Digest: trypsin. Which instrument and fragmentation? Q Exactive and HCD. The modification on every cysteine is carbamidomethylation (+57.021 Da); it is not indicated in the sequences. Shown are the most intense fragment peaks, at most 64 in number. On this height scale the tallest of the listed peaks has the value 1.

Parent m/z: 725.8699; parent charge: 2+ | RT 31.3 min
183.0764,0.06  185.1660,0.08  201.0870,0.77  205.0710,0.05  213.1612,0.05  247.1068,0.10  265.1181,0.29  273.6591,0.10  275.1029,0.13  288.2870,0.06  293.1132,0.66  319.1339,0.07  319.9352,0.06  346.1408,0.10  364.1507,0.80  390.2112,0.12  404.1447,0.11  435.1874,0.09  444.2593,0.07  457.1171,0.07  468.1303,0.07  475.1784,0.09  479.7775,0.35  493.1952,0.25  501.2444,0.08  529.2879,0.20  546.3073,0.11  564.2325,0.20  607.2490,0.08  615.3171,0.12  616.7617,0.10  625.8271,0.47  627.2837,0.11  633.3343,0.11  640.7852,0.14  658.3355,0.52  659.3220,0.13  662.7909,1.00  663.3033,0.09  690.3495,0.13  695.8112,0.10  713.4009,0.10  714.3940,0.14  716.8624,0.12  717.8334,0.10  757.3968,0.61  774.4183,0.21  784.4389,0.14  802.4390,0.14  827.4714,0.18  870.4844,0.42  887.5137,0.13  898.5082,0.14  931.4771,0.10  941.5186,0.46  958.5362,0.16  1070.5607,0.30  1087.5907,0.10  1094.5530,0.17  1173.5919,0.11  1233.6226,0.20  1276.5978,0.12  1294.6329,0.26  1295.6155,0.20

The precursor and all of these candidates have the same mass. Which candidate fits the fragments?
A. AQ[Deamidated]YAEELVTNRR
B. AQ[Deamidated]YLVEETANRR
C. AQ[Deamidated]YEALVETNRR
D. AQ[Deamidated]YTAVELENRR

C

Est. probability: 99%
What each peak is: 364.1507 [b3], 201.0870 [b2], 293.1132 [Q[Deamidated]Y internal], 757.3968 [y6-NH3], 658.3355 [y5-NH3], 625.8271 [y10++], 941.5186 [y8-NH3], 870.4844 [y7-NH3], 479.7775 [y8++], 1070.5607 [y9-NH3], 265.1181 [Q[Deamidated]Y-CO internal], 493.1952 [b4], 774.4183 [y6], 1233.6226 [y10-NH3], 564.2325 [b5], 529.2879 [y4-NH3], 958.5362 [y8], 690.3495 [y11++], 887.5137 [y7], 1276.5978 [b11], 716.8624 [precursor-H2O++], 546.3073 [y4], 346.1408 [b3-H2O], 1087.5907 [y9], 475.1784 [b4-H2O], 501.2444 [ETNR internal], 185.1660 [LV-CO internal], 444.2593 [y7++], 183.0764 [b2-H2O], 213.1612 [LV internal]